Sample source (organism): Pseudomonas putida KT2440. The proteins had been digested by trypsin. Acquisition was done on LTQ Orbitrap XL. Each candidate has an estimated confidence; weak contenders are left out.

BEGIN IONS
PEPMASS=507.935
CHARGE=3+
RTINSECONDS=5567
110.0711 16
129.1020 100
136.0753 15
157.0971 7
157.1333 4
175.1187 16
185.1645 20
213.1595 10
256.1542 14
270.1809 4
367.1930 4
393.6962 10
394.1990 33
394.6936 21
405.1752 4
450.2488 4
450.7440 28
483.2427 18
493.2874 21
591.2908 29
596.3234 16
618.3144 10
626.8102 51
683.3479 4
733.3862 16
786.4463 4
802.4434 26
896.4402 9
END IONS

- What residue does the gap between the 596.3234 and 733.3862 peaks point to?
  The gap equals 137.0628 and corresponds to histidine (H), which has a residue mass of 137.0589.

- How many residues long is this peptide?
  14 residues long.

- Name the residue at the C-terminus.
  Arginine, i.e. R.

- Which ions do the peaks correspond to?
  a2 = 129.1020, y11^2 = 626.8102, y10^2 = 591.2908, VI-CO internal = 185.1645, y4 = 483.2427, y6 = 733.3862, H immonium = 110.0711, y1 = 175.1187, y5 = 596.3234, Y immonium = 136.0753, VI internal = 213.1595, y7 = 896.4402, b2 = 157.0971, y12^2 = 683.3479, b3 = 270.1809, y6^2 = 367.1930

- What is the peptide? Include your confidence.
  GVIAGEVYHLGNHR [99%]

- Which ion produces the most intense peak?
  m/z 129.1020 is a2: the first 2 residues (GV), charge 1+, minus CO.

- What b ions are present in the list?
  b2 and b3.

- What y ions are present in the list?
  y1, y4, y5, y6, y7, y10, y11 and y12.